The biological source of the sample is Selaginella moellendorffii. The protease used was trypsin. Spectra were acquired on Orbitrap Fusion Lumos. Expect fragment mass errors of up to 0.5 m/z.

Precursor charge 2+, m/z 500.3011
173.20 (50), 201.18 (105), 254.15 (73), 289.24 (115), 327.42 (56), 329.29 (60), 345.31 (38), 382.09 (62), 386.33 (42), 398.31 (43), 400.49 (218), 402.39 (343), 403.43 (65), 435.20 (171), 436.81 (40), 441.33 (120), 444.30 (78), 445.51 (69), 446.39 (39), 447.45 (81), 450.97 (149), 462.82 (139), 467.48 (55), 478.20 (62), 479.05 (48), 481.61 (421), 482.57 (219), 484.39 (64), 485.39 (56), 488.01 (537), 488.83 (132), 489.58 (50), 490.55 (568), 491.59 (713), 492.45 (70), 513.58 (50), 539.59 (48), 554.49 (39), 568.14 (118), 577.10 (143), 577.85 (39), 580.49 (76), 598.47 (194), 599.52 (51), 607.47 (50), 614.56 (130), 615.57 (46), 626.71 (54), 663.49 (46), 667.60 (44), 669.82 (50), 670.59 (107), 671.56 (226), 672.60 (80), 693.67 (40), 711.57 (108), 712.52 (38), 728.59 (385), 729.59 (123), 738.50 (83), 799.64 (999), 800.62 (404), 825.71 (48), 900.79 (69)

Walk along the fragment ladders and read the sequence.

The precursor at m/z 500.3011, charge 2+, has a neutral mass of 998.588 Da.

y series (read from the C-terminus; start 19.018, water plus a proton):
y2 289.24: +270.22 = a gap consistent with N + R
y3 402.39: +113.15 = L/I
y5 614.56: +212.17 = a gap consistent with D + P, or L/I + V
y6 671.56: +57.00 = G
y7 728.59: +57.03 = G
y8 799.64: +71.05 = A
y9 900.79: +101.15 = T
Remainder from the last y ion to MH+: 98.80 = V

Start at 1.007 (a proton) and follow the b series from the N-terminus:
b2 201.18: +200.17 = a gap consistent with A + E, or C + P, or L/I + S, or T + V
b 329.29: +128.11 = a gap consistent with K/Q, or A + G
b 386.33: +57.04 = G
b 598.47: +212.14 = a gap consistent with D + P, or L/I + V
b 711.57: +113.10 = L/I
b 825.71: +114.14 = N
Delta mass, final b ion to full peptide (MH+ minus water): 155.87 = R

Putting the steps together: VTAGG[212.14 Da]LNR. This is not a full sequence. L stands for leucine or isoleucine, which have the same mass.

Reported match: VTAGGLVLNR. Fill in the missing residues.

212.14: LV, 212.152 by calculation
Total: 998.587 Da calculated, 998.588 Da from the precursor.

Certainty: firm, 99%
Fragment ions: 173.20: a2, 201.18: b2, 289.24: y2, 329.29: b4, 386.33: b5, 400.49: y8²⁺, 402.39: y3, 403.43: y3 13C, 450.97: y9²⁺, 484.39: y4-NH3, 491.59: parent-H2O²⁺, 580.49: b7-H2O, 598.47: b7, 599.52: b7 13C, 614.56: y5, 615.57: y5 13C, 671.56: y6, 672.60: y6 13C, 711.57: b8, 712.52: b8 13C, 728.59: y7, 729.59: y7 13C, 799.64: y8, 800.62: y8 13C, 825.71: b9, 900.79: y9